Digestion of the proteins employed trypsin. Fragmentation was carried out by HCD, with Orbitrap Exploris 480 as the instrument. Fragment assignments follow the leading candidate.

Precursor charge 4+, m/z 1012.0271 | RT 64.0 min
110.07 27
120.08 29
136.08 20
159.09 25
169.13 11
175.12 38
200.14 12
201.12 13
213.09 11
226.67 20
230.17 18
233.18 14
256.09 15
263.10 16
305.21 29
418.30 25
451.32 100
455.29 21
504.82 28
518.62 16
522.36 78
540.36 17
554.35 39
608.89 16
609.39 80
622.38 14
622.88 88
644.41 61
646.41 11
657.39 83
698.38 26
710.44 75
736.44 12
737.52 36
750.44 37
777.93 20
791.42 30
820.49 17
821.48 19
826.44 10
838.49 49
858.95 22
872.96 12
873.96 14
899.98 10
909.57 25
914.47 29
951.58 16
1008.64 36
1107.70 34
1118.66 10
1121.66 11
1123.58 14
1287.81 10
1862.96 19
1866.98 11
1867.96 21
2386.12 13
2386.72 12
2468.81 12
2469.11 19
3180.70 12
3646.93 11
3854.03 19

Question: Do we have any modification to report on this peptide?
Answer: Yes. To be listed: a TMTpro tag on the N-terminus, a TMTpro tag on K1, trioxidation on C7 and a TMTpro tag on K28.

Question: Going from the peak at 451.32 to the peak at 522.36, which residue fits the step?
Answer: A gap of 71.04 fits alanine (A), residue mass 71.04.

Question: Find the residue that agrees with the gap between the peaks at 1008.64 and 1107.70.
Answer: The residue mass of valine (V) is 99.07, which matches the gap of 99.06.

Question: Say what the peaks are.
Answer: 451.32 y1+ +K(tmtpro); 522.36 y2+ +A; 609.39 y3+ +S; 710.44 y4+ +T; 838.49 y5+ +Q; 951.58 y6+ +I; 737.52 b1+ +(tmtpro)-K(tmtpro); 909.57 b3+ +GD; 455.29 b3++; 1008.64 b4+ +V; 504.82 b4++; 1107.70 b5+ +V; 554.35 b5++; 622.88 b6++ +H; 698.38 b7++ +C(triox); 791.42 b8++ +W; 820.49 y5-H2O+; 821.48 y5-NH3+; 914.47 b10-H2O++; 201.12 internal TV; 263.10 internal FD; 110.07 Imm-H; 120.08 Imm-F; 136.08 Imm-Y; 159.09 Imm-W; 305.21 tag ion

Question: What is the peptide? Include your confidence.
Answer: (tmtpro)-K(tmtpro)GDVVHC(triox)WYTGTLQDGTVFDTNIQTSAK(tmtpro)
Probability correct: 90%
Other contenders: none found

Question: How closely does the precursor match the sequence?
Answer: That is an error of +1.8 ppm, since the calculated m/z is 1012.0253.